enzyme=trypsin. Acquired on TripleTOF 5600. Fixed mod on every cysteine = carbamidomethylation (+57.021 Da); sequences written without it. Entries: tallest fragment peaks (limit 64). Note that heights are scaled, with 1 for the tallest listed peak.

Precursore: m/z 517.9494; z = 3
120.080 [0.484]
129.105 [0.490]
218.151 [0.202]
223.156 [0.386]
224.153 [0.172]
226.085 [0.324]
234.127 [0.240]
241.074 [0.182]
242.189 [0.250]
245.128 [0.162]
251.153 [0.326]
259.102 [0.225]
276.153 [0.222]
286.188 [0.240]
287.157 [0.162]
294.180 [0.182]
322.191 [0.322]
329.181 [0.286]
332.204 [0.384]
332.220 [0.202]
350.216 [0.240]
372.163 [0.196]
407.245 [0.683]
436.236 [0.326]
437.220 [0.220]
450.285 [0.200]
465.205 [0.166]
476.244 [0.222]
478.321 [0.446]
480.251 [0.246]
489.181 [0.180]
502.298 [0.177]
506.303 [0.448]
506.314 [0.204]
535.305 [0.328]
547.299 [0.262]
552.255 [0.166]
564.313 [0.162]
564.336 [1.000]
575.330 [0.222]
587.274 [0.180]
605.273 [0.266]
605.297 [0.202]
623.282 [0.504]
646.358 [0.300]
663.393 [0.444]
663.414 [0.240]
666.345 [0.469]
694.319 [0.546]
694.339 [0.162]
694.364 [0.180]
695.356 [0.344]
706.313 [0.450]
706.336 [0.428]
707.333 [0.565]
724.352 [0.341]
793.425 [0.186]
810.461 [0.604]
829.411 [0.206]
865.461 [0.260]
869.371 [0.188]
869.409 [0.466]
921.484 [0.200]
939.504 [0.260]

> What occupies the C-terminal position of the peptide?
Lysine, written K.

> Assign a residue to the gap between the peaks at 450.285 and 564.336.
The gap is 114.051, which matches asparagine (N), residue mass 114.043.

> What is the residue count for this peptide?
It contains 12 residues.

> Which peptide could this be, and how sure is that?
LKENQEFVNFRK (prob. 99%)

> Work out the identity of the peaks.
{"564.336": "y4", "810.461": "y6", "120.080": "immonium F", "663.393": "y5", "332.204": "y5^2", "724.352": "b6-H2O", "646.358": "y5-NH3", "547.299": "y4-NH3", "939.504": "y7", "242.189": "b2", "286.188": "y2-NH3", "450.285": "y3", "921.484": "y7-H2O", "793.425": "y6-NH3", "694.364": "b11-H2O^2"}

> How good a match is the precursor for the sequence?
Theory gives m/z 517.9475; the error is then +3.8 ppm.